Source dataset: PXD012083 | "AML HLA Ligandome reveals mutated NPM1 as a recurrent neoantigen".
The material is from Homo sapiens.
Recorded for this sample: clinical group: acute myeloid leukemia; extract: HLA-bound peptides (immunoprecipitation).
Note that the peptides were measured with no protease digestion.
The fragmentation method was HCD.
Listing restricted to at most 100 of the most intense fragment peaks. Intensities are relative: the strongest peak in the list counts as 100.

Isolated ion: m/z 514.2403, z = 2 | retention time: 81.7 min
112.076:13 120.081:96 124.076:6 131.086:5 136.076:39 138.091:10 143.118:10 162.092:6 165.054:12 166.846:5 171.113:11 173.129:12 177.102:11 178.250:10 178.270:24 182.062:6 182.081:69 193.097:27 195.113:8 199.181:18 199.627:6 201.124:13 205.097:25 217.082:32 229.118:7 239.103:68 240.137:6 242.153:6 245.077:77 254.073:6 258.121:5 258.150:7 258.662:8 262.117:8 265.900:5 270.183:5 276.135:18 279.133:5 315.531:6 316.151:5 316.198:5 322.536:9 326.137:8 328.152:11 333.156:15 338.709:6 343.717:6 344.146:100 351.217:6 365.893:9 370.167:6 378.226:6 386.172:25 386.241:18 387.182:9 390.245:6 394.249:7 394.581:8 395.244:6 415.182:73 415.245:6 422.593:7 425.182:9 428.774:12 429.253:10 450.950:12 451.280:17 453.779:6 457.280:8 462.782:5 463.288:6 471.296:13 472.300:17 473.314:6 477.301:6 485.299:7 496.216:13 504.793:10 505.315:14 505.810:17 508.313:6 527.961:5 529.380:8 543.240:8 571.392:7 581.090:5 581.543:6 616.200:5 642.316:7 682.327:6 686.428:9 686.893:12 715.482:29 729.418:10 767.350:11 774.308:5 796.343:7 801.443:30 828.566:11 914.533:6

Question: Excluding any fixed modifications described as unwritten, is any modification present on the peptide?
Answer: No modification to report.

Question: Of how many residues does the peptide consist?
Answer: 10 residues.

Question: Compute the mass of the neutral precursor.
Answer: (m/z − 1.00728) × 2 = 1026.466 Da.

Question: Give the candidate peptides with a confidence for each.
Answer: DEVAVAGFGY [high, 99%]

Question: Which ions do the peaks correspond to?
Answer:
mz,ion
120.081,F immonium
136.076,Y immonium
143.118,internal-VA-CO
171.113,internal-VA
177.102,internal-GF-CO
182.081,y1
201.124,internal-EV-CO
205.097,internal-GF
217.082,a2
229.118,internal-EV
239.103,y2
245.077,b2
262.117,internal-GFG
270.183,internal-VAV
276.135,internal-AGF
316.151,a3
326.137,b3-H2O
333.156,internal-AGFG
344.146,b3
386.172,y3
415.182,b4
425.182,y4-H2O
642.316,b7

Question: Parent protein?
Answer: CMP-N-acetylneuraminate-beta-1,4-galactoside alpha-2,3-sialyltransferase (ST3GAL3, Q11203), residues 315 to 324.

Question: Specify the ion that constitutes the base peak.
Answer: The identity of the m/z 344.146 peak is b3: the first 3 residues (DEV), charge 1+.